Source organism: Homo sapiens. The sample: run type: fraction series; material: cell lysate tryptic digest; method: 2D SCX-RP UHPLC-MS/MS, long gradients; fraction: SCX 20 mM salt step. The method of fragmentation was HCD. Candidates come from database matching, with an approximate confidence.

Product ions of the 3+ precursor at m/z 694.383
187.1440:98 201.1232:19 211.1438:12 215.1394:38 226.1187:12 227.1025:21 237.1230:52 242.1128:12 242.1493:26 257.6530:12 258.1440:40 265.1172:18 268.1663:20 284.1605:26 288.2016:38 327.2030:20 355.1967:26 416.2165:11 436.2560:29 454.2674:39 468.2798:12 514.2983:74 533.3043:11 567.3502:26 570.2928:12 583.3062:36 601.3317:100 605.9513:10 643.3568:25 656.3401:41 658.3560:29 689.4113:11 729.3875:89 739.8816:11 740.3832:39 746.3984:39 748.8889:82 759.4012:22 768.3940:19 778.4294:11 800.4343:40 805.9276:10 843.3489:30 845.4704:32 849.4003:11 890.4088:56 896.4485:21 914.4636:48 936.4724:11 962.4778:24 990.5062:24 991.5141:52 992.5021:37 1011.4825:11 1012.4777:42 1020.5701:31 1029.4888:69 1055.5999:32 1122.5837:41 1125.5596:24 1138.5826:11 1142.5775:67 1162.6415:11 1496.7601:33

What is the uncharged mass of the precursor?
2080.127 Da, which is the difference m/z − 1.00728 multiplied by 3.

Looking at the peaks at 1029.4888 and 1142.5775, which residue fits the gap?
The distance between the peaks is 113.0887, which fits the residue mass of leucine or isoleucine (L/I), 113.0841.

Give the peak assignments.
288.2016 y2; 514.2983 y4; 257.6530 y4 2+; 601.3317 y5; 729.3875 y6; 800.4343 y7; 914.4636 y8; 1029.4888 y9; 1142.5775 y10; 1496.7601 y14; 748.8889 y14 2+; 215.1394 b2; 896.4485 y8-H2O; 1011.4825 y9-H2O; 1012.4777 y9-NH3; 1125.5596 y10-NH3; 739.8816 y14-H2O 2+; 740.3832 y14-NH3 2+; 284.1605 b3-H2O; 454.2674 b5-H2O; 567.3502 b6-H2O; 187.1440 a2; 201.1232 int(LS); 211.1438 int(LP); 227.1025 int(PE); 242.1128 int(PGS); 258.1440 int(SVA); 268.1663 int(LPG); 355.1967 int(LPGS); 468.2798 int(PGSIL); 583.3062 int(PGSILD)

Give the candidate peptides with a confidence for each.
TLSVALPGSILDNAQSPELR
Confidence: 0.99